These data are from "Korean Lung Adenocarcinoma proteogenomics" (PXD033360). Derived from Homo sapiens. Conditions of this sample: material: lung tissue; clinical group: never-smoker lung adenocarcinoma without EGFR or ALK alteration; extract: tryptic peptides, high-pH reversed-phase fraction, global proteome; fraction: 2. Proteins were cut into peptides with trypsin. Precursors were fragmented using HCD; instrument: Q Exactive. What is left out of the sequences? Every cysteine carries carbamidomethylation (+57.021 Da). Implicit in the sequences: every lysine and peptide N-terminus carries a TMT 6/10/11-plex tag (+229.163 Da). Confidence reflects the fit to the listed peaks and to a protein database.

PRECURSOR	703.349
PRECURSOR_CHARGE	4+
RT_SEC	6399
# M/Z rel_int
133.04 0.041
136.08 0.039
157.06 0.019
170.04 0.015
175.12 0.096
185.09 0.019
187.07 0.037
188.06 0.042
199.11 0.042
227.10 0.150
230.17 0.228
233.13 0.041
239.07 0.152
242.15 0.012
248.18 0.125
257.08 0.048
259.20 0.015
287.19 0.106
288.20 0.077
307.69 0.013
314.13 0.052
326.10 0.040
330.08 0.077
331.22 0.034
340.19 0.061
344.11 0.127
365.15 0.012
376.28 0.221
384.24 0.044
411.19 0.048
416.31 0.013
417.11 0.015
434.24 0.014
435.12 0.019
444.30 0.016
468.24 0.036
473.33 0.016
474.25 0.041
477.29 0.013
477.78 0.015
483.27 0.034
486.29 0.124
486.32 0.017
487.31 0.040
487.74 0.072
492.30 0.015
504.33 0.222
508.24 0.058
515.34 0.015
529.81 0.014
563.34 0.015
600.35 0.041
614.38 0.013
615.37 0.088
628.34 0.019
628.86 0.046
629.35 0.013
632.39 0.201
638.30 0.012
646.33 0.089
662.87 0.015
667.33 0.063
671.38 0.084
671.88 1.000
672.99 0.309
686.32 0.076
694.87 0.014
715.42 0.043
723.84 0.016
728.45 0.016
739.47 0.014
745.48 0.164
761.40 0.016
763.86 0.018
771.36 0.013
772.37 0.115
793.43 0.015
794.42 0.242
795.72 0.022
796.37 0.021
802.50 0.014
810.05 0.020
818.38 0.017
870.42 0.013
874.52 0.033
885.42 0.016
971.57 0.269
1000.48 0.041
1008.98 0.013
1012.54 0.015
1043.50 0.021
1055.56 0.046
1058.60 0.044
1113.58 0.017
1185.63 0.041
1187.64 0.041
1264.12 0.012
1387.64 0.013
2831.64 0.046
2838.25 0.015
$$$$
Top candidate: GPPPTDPYGRPPPYDRGDYGPPGR
Probability: 90%
Modified residues: only the fixed ones; Formula: C124[13C]4H185N34[15N]O37; Monoisotopic mass: 2809.3775 Da; Matched intensity: 28%; Cleavages seen: 11 of 23; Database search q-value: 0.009; Source protein: Cleavage and polyadenylation specificity factor subunit 6 (CPSF6, Q16630); Protein positions: 377-400; Taxon: Homo sapiens
Identified fragments: 175.12 y1, 483.27 y5, 646.33 y6, 818.38 y8, 487.74 y9 2+, 723.84 y13 2+, 772.37 y14 2+, 1008.98 y18 2+, 672.99 y18 3+, 287.19 b1, 384.24 b2, 794.42 b6, 795.72 b20 3+, 763.86 y14-NH3 2+, 870.42 y16-NH3 2+, 1000.48 y18-NH3 2+, 259.20 a1, 314.13 PTD internal, 411.19 PPTD internal, 474.25 PYGR internal, 508.24 PPPTD internal, 686.32 PPYDRG internal, 136.08 imm. Y, 230.17 intact tag